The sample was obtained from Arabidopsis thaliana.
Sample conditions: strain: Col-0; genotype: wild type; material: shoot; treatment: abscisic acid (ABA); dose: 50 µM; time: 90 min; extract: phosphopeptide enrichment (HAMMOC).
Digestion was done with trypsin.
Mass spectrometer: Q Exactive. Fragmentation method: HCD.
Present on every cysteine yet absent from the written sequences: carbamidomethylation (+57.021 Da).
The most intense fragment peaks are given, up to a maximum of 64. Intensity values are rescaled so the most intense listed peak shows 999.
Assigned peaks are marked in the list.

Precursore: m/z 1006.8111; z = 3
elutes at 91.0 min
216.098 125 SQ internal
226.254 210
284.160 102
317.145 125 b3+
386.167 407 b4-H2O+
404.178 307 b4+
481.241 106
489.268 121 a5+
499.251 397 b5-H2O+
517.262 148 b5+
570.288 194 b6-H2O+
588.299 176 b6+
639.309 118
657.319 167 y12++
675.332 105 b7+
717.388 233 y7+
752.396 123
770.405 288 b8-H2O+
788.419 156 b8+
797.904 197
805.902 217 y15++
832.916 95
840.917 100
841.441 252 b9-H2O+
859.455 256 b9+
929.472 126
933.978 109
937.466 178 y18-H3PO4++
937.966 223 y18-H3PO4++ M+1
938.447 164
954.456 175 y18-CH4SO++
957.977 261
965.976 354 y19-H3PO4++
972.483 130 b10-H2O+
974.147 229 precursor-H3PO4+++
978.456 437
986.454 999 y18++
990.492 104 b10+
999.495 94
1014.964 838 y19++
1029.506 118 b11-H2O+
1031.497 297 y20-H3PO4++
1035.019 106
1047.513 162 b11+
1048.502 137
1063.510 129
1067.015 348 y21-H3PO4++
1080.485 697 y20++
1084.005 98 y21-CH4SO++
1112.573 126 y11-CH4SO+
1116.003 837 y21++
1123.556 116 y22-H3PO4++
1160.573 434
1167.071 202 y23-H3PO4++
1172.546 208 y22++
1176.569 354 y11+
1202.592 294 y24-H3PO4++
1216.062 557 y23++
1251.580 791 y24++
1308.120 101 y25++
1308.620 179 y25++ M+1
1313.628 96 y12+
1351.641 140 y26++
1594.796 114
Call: TSQSIASLAMGPPS(+79.97)PSLHPSM(+15.99)QPSSSALR (good, 85%) / something else (speculative, 15%)
Formula: C123H205N36O46PS2
Monoisotopic mass: 3017.3988 Da
Share of listed intensity explained: 80%
Bond coverage: 13 of 28
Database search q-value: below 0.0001
Species: Arabidopsis thaliana
Observed mass: 3017.411 Da
Residues the ladder does not order: T1-Q3, P12-S14, P15-L17, P19-Q22, P23-R29